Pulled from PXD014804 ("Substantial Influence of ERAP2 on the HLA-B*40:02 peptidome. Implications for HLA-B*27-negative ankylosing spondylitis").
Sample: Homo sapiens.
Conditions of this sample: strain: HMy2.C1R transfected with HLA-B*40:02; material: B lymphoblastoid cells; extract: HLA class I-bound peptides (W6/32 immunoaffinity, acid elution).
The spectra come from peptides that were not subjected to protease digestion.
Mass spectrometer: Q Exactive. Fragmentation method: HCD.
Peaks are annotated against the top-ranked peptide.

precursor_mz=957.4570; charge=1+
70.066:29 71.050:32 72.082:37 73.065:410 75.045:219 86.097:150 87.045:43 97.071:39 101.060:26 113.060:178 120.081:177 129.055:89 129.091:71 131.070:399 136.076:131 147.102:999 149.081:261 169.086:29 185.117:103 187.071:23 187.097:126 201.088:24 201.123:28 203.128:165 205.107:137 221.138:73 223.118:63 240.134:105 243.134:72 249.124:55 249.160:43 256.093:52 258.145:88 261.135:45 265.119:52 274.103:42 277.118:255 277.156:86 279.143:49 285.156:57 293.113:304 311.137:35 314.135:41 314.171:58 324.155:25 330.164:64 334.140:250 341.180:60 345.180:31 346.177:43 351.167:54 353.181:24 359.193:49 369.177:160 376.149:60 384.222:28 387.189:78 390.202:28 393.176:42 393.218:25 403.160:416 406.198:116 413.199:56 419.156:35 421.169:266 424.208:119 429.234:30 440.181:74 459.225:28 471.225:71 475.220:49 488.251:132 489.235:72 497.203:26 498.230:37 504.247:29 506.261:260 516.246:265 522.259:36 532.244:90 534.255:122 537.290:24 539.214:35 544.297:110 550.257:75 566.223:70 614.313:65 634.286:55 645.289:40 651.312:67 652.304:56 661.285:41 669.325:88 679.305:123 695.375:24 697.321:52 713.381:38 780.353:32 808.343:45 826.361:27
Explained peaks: y_3 = 424.208 | y_4 = 537.290 | b_2 = 277.118 | b_3 = 334.140 | b_4 = 421.169 | b_5 = 534.255 | b_6 = 697.321 | b_7 = 826.361 | y_2-18 = 243.134 | y_3-18 = 406.198 | b_4-18 = 403.160 | b_5-18 = 516.246 | b_6-18 = 679.305 | a_2 = 249.124 | a_4 = 393.176 | a_5 = 506.261 | a_6 = 669.325 | int. GSI-18 = 240.134 | int. EGS-18 = 256.093 | int. GSI = 258.145 | int. EGS = 274.103 | int. EGSI = 387.189 | L/I immonium = 86.097 | F immonium = 120.081 | Y immonium = 136.076
Proposed peptide: FEGSIYEI
Confidence in the match: high
Modified residues: none
Calculated monoisotopic mass: 956.4491 Da
Precursor error: +0.6 ppm
Share of listed intensity explained: 34%
Cleavages seen: 6 of 7
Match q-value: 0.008
Protein: Protein THEMIS2 (THEMIS2, Q5TEJ8)
Location: 30-37
Species: Homo sapiens
Stretches of unproven order: F1-E2